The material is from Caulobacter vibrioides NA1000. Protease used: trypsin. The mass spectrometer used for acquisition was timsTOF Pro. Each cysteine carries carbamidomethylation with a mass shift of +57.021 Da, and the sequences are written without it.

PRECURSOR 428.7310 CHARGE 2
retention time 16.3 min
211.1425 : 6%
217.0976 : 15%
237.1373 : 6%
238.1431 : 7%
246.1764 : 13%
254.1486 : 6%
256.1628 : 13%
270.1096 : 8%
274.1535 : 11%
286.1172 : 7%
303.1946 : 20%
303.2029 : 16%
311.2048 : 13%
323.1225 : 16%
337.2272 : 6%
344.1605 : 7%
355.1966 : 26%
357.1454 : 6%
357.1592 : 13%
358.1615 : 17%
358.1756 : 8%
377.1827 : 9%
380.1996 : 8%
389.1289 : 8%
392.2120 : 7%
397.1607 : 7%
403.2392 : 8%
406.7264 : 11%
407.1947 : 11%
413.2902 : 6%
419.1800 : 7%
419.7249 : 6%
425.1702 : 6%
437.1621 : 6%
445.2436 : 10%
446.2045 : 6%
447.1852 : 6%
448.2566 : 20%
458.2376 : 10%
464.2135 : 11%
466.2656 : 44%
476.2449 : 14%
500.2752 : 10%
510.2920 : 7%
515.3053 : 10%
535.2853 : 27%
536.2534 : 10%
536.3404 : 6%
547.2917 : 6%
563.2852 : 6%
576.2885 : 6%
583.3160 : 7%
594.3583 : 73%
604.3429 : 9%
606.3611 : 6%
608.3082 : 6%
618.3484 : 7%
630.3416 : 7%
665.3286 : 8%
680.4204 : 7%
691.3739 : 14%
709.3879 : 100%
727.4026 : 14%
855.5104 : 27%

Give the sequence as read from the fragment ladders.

Charge 2+ and m/z 428.7310 put the neutral mass of the precursor at 855.447 Da.

y series | from C-terminus | start H2O + H+ (19.018):
y2 246.1764: +227.1586 = a gap, perhaps K + V
y3 303.2029: +57.0265 = G
y4 466.2656: +163.0627 = Y
y5 594.3583: +128.0927 = K
y6 709.3879: +115.0296 = D
Interval from the last y ion to the full peptide (MH+): 147.07 = F

Sequence with mass gaps: FDKYG<gap 227.1586>.

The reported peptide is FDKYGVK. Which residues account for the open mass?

The gap of 227.1586 is VK, calculated 227.163.
The whole peptide comes to 855.449 Da, against 855.447 measured.

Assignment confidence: confident
Marked peaks: {"y(6)": 709.39, "y(5)": 594.36, "y(4)": 466.27, "y(6)++": 355.20, "y(4)-H2O": 448.26, "y(3)": 303.20, "y(6)-H2O": 691.37, "y(2)": 246.18, "int DKY": 407.19, "int DKYG": 464.21, "b(4)-H2O": 536.25, "prec-H2O++": 419.72}